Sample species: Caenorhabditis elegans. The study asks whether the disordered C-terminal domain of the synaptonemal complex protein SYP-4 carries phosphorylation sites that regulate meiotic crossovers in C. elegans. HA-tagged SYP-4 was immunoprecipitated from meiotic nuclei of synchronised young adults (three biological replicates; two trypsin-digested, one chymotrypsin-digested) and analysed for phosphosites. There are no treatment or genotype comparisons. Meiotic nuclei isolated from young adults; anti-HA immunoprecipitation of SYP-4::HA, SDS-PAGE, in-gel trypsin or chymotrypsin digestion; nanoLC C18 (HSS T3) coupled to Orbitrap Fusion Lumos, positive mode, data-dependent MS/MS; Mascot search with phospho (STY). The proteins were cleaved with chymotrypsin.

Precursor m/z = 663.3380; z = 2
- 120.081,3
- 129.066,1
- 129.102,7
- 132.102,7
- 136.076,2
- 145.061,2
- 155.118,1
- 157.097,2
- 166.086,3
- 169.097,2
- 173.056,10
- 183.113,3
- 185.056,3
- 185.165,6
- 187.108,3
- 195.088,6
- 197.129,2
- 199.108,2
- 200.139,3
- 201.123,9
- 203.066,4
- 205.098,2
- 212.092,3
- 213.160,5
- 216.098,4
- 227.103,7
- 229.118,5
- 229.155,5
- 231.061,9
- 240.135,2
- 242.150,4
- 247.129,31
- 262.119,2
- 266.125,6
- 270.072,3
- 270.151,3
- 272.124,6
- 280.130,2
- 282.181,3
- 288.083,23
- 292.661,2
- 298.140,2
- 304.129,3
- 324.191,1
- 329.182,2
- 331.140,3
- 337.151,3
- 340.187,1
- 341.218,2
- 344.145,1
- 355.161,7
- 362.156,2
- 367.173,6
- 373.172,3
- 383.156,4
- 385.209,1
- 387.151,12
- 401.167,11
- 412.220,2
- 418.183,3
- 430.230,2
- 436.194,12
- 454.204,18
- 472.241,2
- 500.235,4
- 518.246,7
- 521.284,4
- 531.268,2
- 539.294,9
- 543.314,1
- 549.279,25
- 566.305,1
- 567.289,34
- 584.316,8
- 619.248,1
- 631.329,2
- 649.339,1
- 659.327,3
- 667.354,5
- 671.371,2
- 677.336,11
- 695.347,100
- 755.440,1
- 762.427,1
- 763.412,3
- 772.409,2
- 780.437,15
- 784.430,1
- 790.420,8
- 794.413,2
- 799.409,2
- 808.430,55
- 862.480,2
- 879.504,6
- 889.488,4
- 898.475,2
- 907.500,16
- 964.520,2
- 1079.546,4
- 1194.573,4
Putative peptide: HGATSIQLVGDDL
Probability: 0.99
Modifications: none
Elemental formula: C56H92N16O21
Cleavages seen: 11 of 12
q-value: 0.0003
Protein match: Enolase (enol-1, Q27527)
Protein's organism: Caenorhabditis elegans
Observed mass: 1324.661 Da
Identified fragments: int(GA) (129.066), int(VG-CO) (129.102), y1 (132.102), int(GD-CO) (145.061), int(VG) (157.097), int(GD) (173.056), int(SI-H2O) (183.113), int(LV-CO) (185.165), b2 (195.088), int(SI) (201.123), int(DD-CO) (203.066), int(LV) (213.160), y2-H2O (229.118), int(DD) (231.061), int(IQ) (242.150), y2 (247.129), b3 (266.125), int(VGD) (272.124), int(GDD) (288.083), int(SIQ) (329.182), int(QLV) (341.218), y3-H2O (344.145), y3 (362.156), b4 (367.173), int(LVGD) (385.209), int(VGDD) (387.151), y4-H2O (401.167), int(TSIQ) (430.230), b5-H2O (436.194), b5 (454.204), y5-H2O (500.235), y5 (518.246), b11-H2O++ (531.268), a6 (539.294), b6-H2O (549.279), b6 (567.289), y6 (631.329), a7 (667.354), b7-H2O (677.336), b7 (695.347), a8 (780.437), b8-H2O (790.420), b8 (808.430), a9 (879.504), b9-H2O (889.488), b9 (907.500), b10 (964.520), b11 (1079.546), b12 (1194.573)